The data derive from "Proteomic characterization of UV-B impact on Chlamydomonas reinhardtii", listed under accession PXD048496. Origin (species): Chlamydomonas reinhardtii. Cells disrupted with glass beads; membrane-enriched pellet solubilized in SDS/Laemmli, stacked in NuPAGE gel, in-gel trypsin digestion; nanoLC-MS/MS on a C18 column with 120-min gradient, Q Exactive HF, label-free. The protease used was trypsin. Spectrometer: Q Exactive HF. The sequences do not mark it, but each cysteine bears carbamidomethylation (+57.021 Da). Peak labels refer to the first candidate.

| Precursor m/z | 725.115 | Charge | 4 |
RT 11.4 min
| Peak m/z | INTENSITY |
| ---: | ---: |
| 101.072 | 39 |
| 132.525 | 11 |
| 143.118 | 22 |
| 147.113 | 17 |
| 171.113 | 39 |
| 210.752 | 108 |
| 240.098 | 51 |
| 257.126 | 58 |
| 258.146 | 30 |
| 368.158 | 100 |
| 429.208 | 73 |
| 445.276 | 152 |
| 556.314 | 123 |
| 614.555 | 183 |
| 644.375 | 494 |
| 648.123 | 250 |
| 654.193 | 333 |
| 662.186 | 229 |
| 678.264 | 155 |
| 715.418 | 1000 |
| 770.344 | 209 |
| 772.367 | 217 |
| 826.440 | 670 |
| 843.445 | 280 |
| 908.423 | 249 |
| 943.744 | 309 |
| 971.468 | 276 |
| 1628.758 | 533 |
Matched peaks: 147.113 [y1], 445.276 [y4], 644.375 [y6], 715.418 [y7], 171.113 [b2], 258.146 [b3], 556.314 [y5-17], 826.440 [y8-17], 143.118 [a2], 257.126 [int QQ], 101.072 [immonium Q]
Best hit: LGSEQLQQHQQHQQQQQQAAQGQLK [0.90]
Chemical formula: C119H193N43O42
Calculated mass: 2896.4288 Da
Intensity explained: 43%
Bond coverage: 6 of 24
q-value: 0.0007
From protein: Glutamine amidotransferase type-2 domain-containing protein (CHLRE_09g391171v5, A0A2K3DE63)
Residues: 350-374
Taxon: Chlamydomonas reinhardtii
Precursor neutral mass: 2896.431 Da